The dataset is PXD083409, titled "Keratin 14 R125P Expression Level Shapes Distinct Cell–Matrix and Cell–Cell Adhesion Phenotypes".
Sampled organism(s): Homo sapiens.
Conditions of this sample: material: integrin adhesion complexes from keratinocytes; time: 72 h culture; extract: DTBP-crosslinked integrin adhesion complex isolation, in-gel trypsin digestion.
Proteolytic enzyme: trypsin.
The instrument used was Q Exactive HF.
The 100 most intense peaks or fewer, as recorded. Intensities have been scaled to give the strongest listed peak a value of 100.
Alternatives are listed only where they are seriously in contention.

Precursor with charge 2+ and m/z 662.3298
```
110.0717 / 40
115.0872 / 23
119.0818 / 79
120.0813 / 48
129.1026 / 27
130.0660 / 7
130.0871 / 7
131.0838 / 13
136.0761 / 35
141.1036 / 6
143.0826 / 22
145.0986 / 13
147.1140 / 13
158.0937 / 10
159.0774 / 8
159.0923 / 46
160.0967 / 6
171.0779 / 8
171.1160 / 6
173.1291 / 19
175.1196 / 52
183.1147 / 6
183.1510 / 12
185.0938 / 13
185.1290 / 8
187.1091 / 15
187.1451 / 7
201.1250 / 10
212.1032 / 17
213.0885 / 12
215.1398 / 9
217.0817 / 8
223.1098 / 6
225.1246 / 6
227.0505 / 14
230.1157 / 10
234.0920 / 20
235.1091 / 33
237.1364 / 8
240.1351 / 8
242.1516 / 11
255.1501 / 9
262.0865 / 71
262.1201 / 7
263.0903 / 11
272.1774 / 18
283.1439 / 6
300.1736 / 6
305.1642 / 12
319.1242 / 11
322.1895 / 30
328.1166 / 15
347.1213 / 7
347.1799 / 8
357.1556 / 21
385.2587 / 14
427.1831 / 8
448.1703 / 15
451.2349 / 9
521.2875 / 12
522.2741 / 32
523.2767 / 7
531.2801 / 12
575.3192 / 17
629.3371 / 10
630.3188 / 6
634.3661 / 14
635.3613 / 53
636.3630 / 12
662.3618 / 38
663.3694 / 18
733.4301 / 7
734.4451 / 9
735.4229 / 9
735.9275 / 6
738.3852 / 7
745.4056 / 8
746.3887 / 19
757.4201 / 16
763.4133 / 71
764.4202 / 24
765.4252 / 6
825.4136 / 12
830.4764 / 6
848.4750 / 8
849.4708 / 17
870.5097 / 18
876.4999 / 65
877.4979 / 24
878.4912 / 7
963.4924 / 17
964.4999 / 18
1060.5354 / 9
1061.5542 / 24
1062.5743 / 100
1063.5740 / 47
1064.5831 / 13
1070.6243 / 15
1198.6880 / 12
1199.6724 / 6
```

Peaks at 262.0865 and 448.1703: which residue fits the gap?
The gap amounts to 186.0838; the matching residue is tryptophan (W) at residue mass 186.0793.

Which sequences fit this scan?
TC[+57.0215]WLQLAEFR
P(correct): 0.99
Close rivals: none close

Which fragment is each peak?
ion	m/z
y(1)	175.1196
y(2)	322.1895
y(3)	451.2349
y(4)	522.2741
y(5)	635.3613
y(6)	763.4133
y(7)	876.4999
y(8)	1062.5743
b(2)	262.0865
b(3)	448.1703
y(1)-NH3	158.0937
y(2)-NH3	305.1642
y(6)-H2O	745.4056
y(6)-NH3	746.3887
a(2)	234.0920
imm. F	120.0813
imm. W	159.0923
imm. W isotope	160.0967
b(2) isotope	263.0903
y(4) isotope	523.2767
y(5) isotope	636.3630
y(6) isotope	764.4202
y(6) 2nd isotope	765.4252
y(7) isotope	877.4979
y(8) isotope	1063.5740
y(8) 2nd isotope	1064.5831

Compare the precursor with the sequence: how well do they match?
The theoretical value, m/z 662.3293, yields a relative error of +0.7 ppm.